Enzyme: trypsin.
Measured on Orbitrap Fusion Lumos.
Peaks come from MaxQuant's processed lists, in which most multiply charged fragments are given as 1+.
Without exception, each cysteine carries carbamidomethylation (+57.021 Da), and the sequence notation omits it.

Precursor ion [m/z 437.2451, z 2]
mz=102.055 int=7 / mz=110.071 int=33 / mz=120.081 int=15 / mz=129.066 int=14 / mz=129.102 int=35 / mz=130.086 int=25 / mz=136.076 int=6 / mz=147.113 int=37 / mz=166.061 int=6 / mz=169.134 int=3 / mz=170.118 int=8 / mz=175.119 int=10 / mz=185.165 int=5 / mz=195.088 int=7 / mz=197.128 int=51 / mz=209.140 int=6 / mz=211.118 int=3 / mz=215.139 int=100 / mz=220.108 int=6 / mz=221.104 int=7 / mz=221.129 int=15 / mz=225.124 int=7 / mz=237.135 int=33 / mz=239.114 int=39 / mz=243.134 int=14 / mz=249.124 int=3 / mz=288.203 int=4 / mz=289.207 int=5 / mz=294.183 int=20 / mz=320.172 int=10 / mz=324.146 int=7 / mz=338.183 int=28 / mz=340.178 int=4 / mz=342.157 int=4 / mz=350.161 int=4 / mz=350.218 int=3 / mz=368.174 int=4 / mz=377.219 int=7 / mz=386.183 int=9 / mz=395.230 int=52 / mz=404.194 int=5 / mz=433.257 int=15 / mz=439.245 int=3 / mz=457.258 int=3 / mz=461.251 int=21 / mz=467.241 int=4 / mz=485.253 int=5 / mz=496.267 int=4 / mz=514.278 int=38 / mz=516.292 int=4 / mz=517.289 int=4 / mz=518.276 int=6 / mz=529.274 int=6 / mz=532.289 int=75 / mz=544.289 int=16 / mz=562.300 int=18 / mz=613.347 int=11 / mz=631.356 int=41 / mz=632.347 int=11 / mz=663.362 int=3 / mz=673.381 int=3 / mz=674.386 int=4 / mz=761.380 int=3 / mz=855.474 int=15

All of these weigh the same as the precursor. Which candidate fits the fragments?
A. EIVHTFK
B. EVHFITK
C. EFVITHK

EIVHTFK, option A. Matched fragment ions of the b and y series: 6 for A, 1 for B and 1 for C.

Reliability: 99%
What each peak is: 102.055 = a1, 110.071 = imm(H), 120.081 = imm(F), 129.102 = y1-H2O, 130.086 = y1-NH3, 147.113 = y1, 209.140 = int. VH-CO, 211.118 = int. HT-CO, 215.139 = a2, 221.104 = int. HT-H2O, 221.129 = int. TF-CO, 225.124 = b2-H2O, 237.135 = int. VH, 239.114 = int. HT, 243.134 = b2, 249.124 = int. TF, 294.183 = y2, 320.172 = int. VHT-H2O, 338.183 = int. VHT, 350.218 = int. IVH, 368.174 = int. HTF-H2O, 377.219 = y3-H2O, 386.183 = int. HTF, 395.230 = y3, 461.251 = b4-H2O, 485.253 = int. VHTF, 514.278 = y4-H2O, 532.289 = y4, 562.300 = b5-H2O, 613.347 = y5-H2O, 631.356 = y5